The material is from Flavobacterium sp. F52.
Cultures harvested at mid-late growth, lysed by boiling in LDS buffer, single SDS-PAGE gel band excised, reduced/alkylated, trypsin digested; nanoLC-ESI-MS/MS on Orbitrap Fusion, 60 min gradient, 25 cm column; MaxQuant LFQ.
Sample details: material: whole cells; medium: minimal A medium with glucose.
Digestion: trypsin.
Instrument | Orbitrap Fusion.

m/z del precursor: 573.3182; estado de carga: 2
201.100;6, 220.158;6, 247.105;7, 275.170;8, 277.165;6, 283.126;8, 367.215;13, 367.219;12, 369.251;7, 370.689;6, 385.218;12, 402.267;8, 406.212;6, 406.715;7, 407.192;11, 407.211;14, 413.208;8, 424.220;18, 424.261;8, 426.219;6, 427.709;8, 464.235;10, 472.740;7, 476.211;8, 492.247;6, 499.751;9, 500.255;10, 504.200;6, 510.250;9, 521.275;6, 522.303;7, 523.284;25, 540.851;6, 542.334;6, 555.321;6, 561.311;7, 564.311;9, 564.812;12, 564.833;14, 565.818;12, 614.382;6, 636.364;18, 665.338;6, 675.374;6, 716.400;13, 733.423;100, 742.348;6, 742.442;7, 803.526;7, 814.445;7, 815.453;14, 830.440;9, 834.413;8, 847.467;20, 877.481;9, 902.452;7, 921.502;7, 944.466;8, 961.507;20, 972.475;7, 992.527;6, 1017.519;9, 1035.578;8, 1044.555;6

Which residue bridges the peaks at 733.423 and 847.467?
Difference 114.044, in line with asparagine (N) (residue mass 114.043).

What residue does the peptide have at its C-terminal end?
Lysine, K.

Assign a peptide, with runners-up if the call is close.
- IANNPLVNYK, probability 99%

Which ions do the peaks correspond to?
733.423 [y6+], 523.284 [y4+], 847.467 [y7+], 961.507 [y8+], 424.220 [y3+], 636.364 [y5+], 367.215 [y6++], 716.400 [y6-NH3+], 385.218 [a4+], 564.812 [p-NH3++], 407.192 [y3-NH3+], 830.440 [y7-NH3+], 564.311 [p-H2O++], 413.208 [b4+], 944.466 [y8-NH3+], 472.740 [y8-NH3++], 492.247 [b5-H2O+]

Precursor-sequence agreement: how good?
Calculated m/z 573.3193 implies an error of -1.9 ppm.

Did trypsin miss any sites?
Zero missed sites.

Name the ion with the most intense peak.
The signal at m/z 733.423 corresponds to y6+, namely the last 6 residues (PLVNYK), charge 1+.